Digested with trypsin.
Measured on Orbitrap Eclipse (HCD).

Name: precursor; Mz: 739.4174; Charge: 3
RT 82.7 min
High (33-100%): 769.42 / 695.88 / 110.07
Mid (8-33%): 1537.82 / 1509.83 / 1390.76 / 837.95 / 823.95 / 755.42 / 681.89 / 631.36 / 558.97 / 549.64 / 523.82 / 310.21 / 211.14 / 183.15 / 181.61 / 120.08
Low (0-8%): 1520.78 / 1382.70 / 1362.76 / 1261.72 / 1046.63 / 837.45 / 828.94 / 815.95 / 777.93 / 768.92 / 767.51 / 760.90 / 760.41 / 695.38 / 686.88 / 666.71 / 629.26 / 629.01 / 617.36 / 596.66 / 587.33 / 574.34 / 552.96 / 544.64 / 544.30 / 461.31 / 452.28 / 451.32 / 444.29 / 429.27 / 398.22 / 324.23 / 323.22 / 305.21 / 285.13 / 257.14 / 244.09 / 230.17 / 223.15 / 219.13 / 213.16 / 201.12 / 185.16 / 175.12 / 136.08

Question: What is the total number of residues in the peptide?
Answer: The peptide is 16 residues long.

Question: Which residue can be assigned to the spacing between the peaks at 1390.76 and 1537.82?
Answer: A gap of 147.06 fits phenylalanine (F), residue mass 147.07.

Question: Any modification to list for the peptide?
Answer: Yes, modified as follows: a TMTpro tag on the N-terminus.

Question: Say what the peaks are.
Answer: 110.07 = Imm-H, 120.08 = Imm-F, 183.15 = int PL-CO, 185.16 = int LV-CO, 201.12 = y2-H2O, 211.14 = int PL, 213.16 = int LV, 219.13 = y2, 244.09 = int NE, 257.14 = int FH-CO, 285.13 = int FH, 305.21 = tag ion, 310.21 = int PLV, 324.23 = int PLI, 398.22 = int FHI, 429.27 = y4, 461.31 = b1, 523.82 = b6^2+, 574.34 = b7^2+, 631.36 = b8^2+, 686.88 = b9-H2O^2+, 695.88 = b9^2+, 760.41 = b10-H2O^2+, 760.90 = b10-NH3^2+, 767.51 = b4-NH3, 769.42 = b10^2+, 828.94 = b11-H2O^2+, 837.95 = b11^2+, 1046.63 = b6, 1261.72 = b8, 1362.76 = a9, 1390.76 = b9, 1509.83 = a10, 1537.82 = b10

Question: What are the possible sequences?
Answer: (+304.21)-RPLIFDTNEFHIPLVT
Chance of being right: 99%
Other contenders: -

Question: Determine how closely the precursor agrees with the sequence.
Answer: The mass error is -1.0 ppm, as the calculated m/z is 739.4181.

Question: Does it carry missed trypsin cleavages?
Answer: No site was missed.

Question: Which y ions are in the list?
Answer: y2 and y4.